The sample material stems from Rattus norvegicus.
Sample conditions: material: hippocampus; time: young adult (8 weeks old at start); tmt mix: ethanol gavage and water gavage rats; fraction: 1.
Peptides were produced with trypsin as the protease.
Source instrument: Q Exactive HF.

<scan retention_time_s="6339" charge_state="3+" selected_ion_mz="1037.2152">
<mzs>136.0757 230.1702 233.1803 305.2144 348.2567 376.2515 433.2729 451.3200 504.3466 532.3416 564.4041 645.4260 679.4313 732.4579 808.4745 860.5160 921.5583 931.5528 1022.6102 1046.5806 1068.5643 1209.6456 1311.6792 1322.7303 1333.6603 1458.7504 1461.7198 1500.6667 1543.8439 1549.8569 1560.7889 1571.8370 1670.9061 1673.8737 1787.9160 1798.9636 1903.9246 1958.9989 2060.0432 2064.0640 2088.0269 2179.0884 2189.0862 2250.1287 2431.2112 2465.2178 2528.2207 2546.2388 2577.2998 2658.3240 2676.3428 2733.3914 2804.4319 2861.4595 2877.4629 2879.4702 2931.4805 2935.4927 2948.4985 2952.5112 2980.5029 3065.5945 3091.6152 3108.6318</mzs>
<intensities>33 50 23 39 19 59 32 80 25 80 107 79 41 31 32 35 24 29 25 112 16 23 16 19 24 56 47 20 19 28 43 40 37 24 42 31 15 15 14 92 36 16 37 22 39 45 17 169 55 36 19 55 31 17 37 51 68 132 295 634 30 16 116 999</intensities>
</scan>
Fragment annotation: -
Peptide: unidentified
Neutral mass: 3108.624 Da